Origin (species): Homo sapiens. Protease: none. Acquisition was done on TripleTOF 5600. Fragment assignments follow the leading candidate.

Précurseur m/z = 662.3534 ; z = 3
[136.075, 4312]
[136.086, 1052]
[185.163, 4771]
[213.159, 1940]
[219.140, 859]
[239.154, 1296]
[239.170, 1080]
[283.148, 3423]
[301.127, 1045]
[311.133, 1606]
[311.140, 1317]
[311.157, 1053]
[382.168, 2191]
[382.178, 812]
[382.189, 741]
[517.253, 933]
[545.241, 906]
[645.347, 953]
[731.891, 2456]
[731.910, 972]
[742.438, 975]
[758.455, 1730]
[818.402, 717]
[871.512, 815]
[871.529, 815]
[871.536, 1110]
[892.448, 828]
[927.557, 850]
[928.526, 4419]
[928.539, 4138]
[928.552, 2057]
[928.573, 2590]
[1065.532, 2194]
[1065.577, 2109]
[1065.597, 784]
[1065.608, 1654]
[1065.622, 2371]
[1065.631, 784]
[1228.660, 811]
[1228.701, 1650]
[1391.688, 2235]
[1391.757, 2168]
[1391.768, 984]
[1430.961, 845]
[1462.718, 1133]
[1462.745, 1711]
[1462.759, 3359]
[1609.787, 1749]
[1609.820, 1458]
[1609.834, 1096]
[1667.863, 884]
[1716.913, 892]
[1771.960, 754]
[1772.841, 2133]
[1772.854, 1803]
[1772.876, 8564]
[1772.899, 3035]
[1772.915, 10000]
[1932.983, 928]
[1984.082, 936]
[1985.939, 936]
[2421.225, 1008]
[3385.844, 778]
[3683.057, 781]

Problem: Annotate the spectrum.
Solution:
| m/z | ion |
|---|---|
| 136.075 | immonium Y |
| 185.163 | a2+ |
| 213.159 | b2+ |
| 382.178 | int. YFA |
| 545.241 | int. YFAY |
| 645.347 | y5+ |
| 731.891 | y12++ |
| 871.512 | y7+ |
| 928.539 | y8+ |
| 1065.597 | y9+ |
| 1228.660 | y10+ |
| 1462.759 | y12+ |
| 1609.834 | y13+ |
| 1667.863 | b14+ |
| 1772.899 | y14+ |

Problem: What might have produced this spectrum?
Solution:
1. LVYFAYYHGLLGNRLW: 0.99

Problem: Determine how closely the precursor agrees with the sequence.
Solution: Calc. m/z 662.3526, error +1.2 ppm.